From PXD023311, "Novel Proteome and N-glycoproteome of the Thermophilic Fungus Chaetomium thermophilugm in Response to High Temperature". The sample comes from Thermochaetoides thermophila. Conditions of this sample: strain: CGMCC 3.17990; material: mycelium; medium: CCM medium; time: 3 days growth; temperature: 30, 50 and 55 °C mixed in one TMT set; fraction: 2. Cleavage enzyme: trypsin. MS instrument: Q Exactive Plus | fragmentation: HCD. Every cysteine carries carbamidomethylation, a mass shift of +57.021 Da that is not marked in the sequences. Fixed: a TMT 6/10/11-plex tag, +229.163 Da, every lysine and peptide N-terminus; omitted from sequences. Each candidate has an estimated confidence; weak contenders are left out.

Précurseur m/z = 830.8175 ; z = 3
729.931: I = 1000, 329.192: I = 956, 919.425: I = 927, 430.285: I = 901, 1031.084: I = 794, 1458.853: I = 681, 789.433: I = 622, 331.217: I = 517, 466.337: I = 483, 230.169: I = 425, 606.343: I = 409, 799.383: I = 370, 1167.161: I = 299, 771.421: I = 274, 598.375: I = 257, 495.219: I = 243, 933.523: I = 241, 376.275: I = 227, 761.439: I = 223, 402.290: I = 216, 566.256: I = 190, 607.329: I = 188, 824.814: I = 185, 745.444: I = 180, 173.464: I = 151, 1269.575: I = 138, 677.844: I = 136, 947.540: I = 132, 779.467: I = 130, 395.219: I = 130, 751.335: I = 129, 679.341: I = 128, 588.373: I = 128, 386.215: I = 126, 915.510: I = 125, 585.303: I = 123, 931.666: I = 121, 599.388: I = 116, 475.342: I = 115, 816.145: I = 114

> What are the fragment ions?
729.931 → y9++
430.285 → b2
1031.084 → y15++
1458.853 → y9
331.217 → b1
466.337 → y4++
230.169 → intact tag
598.375 → b4
933.523 → b7
376.275 → y1
402.290 → a2
824.814 → precursor-H2O+++
745.444 → b5
779.467 → y10++
588.373 → y6++
915.510 → b7-H2O
931.666 → y4
475.342 → y2

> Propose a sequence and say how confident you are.
TVPAFSTVPGEEDKVVK
Posterior probability: 99%

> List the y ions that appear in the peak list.
y1, y2, y4, y6, y9, y10 and y15.

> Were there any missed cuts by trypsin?
Uncut after K14; total 1.